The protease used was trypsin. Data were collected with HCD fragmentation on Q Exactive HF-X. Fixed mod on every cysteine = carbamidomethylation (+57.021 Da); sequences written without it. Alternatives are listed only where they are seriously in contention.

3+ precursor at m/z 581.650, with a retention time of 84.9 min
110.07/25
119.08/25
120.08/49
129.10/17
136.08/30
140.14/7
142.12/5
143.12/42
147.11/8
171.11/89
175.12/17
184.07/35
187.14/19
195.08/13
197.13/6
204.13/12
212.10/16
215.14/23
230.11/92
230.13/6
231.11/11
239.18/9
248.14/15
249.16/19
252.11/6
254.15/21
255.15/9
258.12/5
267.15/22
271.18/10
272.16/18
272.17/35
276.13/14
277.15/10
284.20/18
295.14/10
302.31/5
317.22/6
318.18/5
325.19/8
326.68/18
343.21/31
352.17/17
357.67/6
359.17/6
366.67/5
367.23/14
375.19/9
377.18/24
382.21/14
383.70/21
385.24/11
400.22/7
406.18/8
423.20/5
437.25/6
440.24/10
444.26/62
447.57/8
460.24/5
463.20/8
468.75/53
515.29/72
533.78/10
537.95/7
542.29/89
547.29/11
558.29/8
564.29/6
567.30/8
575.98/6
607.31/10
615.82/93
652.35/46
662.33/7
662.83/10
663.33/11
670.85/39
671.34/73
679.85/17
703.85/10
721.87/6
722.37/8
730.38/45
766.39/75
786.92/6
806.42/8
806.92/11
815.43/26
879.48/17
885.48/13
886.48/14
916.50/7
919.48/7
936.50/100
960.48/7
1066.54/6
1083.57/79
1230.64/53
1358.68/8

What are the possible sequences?
IGLTQFFGINHATAPR 99%

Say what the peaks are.
110.07 -> H immonium, 120.08 -> F immonium, 143.12 -> a2, 171.11 -> b2, 175.12 -> y1, 187.14 -> internal LT-CO, 197.13 -> internal LT-H2O, 212.10 -> internal TQ-H2O, 215.14 -> internal LT, 230.11 -> internal TQ, 248.14 -> internal QF-CO, 252.11 -> internal NH, 254.15 -> internal GLT-H2O, 255.15 -> y2-NH3, 267.15 -> internal FF-CO, 272.16 -> internal GLT, 272.17 -> y2, 276.13 -> internal QF, 284.20 -> b3, 295.14 -> internal FF, 318.18 -> internal FGI, 326.68 -> y6++, 343.21 -> y3, 352.17 -> internal FFG, 359.17 -> internal TQF-H2O, 367.23 -> b4-H2O, 375.19 -> y7-NH3++, 377.18 -> internal TQF, 383.70 -> y7++, 385.24 -> b4, 400.22 -> internal GLTQ, 423.20 -> internal QFF, 440.24 -> y8++, 444.26 -> y4, 460.24 -> y9-NH3++, 468.75 -> y9++, 515.29 -> y5, 533.78 -> y10-NH3++, 542.29 -> y10++, 607.31 -> y11-NH3++, 615.82 -> y11++, 652.35 -> y6, 670.85 -> y12-H2O++, 671.34 -> y12-NH3++, 679.85 -> y12++, 721.87 -> y13-NH3++, 722.37 -> y13-NH3++ isotope, 730.38 -> y13++, 766.39 -> y7, 786.92 -> y14++, 806.42 -> y15-H2O++, 806.92 -> y15-NH3++, 815.43 -> y15++, 879.48 -> y8, 919.48 -> y9-NH3, 936.50 -> y9, 1066.54 -> y10-NH3, 1083.57 -> y10, 1230.64 -> y11, 1358.68 -> y12

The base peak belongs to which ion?
m/z 936.50 is labelled y9, which refers to the last 9 residues (GINHATAPR), charge 1+.